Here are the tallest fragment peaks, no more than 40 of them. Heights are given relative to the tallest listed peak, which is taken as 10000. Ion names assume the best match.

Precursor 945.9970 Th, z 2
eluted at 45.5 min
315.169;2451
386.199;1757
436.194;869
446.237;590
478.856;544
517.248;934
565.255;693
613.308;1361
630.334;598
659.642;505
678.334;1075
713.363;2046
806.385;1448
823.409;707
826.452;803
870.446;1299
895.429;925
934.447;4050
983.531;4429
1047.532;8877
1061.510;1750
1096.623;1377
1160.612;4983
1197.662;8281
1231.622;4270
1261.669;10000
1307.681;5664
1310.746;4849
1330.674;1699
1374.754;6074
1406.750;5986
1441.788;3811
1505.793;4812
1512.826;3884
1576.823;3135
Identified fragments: 315.169 b3; 386.199 b4; 436.194 y3; 517.248 b5; 613.308 b6-NH3; 630.334 b6; 678.334 y5; 713.363 b7-H2O; 806.385 y6; 826.452 b8-H2O; 870.446 y7-CH4SO; 934.447 y7; 983.531 y8-CH4SO; 1047.532 y8; 1096.623 y9-CH4SO; 1160.612 y9; 1197.662 y10-CH4SO; 1261.669 y10; 1310.746 y11-CH4SO; 1374.754 y11; 1441.788 y12-CH4SO; 1505.793 y12; 1512.826 y13-CH4SO; 1576.823 y13
Likeliest peptide: TNVAMLTILQQLEM(ox)NR - very strong, 99%
Formula: C79H139N23O26S2; Precursor error: +4.8 ppm; Cleavages seen: 10 of 15; Neutral mass: 1889.979 Da; Stretches of unproven order: T1-V3, L12-E13, M14-R16

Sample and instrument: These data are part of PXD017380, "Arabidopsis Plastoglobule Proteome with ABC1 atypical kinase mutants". Species sampled: Arabidopsis thaliana. Recorded for this sample: strain: Col-0; time: 2.5 weeks growth; medium: soil, 16 hour photoperiod. Digestion: trypsin. Which instrument? Q Exactive.